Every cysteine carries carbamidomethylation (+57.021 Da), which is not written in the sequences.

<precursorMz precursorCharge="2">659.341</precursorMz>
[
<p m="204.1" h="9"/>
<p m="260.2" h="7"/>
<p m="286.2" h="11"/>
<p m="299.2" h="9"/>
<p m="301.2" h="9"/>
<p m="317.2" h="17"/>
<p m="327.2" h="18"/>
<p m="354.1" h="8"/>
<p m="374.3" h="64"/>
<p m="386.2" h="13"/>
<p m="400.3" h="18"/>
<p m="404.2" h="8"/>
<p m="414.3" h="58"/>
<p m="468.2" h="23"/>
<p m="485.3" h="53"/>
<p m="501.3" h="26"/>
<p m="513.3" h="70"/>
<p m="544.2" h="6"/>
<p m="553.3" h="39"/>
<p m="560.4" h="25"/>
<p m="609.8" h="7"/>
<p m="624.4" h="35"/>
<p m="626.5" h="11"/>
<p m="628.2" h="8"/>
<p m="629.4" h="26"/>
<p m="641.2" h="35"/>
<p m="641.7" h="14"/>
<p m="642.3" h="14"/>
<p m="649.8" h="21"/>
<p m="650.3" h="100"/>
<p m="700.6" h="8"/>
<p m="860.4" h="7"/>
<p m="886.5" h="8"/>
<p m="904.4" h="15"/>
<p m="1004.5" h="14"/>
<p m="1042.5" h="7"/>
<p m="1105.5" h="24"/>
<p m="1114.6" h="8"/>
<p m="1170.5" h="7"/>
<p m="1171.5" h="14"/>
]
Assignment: VLTGSCAGASPIGK (99%)
Chemical formula: C55H96N16O19S
Calculated mass: 1316.6758 Da
Explained intensity: 47%
Species: Prymnesium parvum
Order not fixed by the main ion series: G4-S5, G8-A9
Annotation: 204.1 = y2, 286.2 = a3, 299.2 = y3-H2O, 317.2 = y3, 354.1 = b4-NH3, 414.3 = y4, 501.3 = y5, 544.2 = y12-H2O^2, 553.3 = y12^2, 609.8 = y13^2, 629.4 = y7, 650.3 = precursor-H2O^2, 700.6 = y8, 860.4 = y9, 886.5 = b10-H2O, 904.4 = b10, 1004.5 = y11, 1105.5 = y12, 1114.6 = b12, 1171.5 = b13

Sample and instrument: The sample comes from Prymnesium parvum. Recorded for this sample: strain: 12B1; material: lyophilized cell pellet; extract: tryptic peptides (urea/SDS lysate). The proteins had been digested by trypsin. These are CID spectra acquired on Orbitrap Fusion. The fragment scans are low resolution (about ±0.5 m/z).